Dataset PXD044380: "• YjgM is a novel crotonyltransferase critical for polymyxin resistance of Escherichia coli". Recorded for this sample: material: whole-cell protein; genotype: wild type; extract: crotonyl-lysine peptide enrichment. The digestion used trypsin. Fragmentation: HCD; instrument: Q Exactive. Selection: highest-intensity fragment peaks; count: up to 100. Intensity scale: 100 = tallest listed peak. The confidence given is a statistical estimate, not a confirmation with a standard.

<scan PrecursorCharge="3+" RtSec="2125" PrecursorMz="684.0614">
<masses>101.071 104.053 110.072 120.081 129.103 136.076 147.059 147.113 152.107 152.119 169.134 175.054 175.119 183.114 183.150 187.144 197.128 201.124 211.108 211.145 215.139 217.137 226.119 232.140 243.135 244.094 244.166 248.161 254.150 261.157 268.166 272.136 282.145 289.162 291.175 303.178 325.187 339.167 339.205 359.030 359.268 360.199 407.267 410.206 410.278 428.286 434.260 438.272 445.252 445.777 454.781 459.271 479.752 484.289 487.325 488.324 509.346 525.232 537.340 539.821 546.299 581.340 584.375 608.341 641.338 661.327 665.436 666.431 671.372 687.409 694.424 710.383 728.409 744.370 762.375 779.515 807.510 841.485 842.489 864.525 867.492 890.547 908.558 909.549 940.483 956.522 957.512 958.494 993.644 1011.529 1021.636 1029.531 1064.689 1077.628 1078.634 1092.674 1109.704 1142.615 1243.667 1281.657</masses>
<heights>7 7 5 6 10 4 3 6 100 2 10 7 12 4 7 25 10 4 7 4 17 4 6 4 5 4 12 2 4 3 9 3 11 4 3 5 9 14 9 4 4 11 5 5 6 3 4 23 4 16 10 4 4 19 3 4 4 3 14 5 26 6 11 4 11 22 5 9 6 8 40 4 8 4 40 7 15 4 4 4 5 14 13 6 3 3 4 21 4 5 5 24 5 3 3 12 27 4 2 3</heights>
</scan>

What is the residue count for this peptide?
It contains 18 residues.

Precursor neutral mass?
Neutral mass: 2049.162 Da; formula: (m/z − 1.00728) × 3.

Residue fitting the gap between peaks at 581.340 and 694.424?
The spacing of 113.084 matches leucine or isoleucine (L/I), whose residue mass is 113.084.

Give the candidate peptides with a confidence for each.
RVVEPLITLAK(cr)TDSVANR (very strong)

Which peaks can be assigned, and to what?
120.081 is b2-NH3²⁺, 175.119 is y1, 272.136 is y2-NH3, 289.162 is y2, 291.175 is b5²⁺, 339.205 is b6-NH3²⁺, 360.199 is y3, 445.777 is b8-H2O²⁺, 454.781 is b8²⁺, 459.271 is y4, 479.752 is y8²⁺, 484.289 is b4, 546.299 is y5, 581.340 is b5, 661.327 is y6, 666.431 is a6, 694.424 is b6, 744.370 is y7-H2O, 762.375 is y7, 779.515 is a7, 807.510 is b7, 890.547 is b8-H2O, 908.558 is b8, 940.483 is y8-H2O, 958.494 is y8, 993.644 is a9, 1011.529 is y9-H2O, 1021.636 is b9, 1029.531 is y9, 1064.689 is a10, 1092.674 is b10, 1142.615 is y10, 1243.667 is y11

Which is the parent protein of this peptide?
Large ribosomal subunit protein bL17 (rplQ, P0AG46), residues 46 to 63.

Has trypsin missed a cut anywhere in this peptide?
No cut occurred after R1, so the count is 1.

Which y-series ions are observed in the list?
y1, y2, y3, y4, y5, y6, y7, y8, y9, y10 and y11.